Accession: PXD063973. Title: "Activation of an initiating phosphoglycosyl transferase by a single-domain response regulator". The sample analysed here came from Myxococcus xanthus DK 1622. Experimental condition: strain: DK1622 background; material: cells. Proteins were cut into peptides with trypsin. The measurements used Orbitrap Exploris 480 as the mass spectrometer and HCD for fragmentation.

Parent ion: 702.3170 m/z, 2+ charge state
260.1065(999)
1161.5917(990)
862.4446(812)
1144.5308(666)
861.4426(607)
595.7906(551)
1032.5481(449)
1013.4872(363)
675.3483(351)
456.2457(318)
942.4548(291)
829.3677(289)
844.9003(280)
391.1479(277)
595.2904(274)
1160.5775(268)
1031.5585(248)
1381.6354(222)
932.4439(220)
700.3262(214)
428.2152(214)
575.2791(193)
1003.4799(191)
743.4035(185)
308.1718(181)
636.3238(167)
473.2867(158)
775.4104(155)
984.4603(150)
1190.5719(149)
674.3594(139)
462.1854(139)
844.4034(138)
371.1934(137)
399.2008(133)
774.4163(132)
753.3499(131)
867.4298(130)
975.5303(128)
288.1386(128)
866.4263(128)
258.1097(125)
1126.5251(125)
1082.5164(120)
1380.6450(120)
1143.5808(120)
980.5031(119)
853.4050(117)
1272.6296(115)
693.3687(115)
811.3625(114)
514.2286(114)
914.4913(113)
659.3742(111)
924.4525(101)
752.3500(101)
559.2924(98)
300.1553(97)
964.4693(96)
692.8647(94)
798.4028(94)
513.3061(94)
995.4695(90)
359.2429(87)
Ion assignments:
- 399.20: y4
- 514.23: y5 +D
- 700.33: y7 +SV
- 829.37: y8 +E
- 942.45: y9 +L
- 1013.49: y10 +A
- 1144.53: y11 +M
- 260.11: b2 +MQ
- 391.15: b3 +M
- 462.19: b4 +A
- 595.29: y6-18
- 811.36: y8-18
- 924.45: y9-18
- 995.47: y10-18
- 1126.53: y11-18
Suggested sequence: MQMALESVDHTAA (99%)
PTMs: none | Formula: C57H94N16O21S2 | Calculated monoisotopic mass: 1402.6221 Da | Mass error: -1.9 ppm | Explained intensity: 29% | Cleavages seen: 7 of 12 | Peptide ends: one end was not made by the enzyme | Order not shown by the fragments: M1-Q2, S7-V8, H10-A13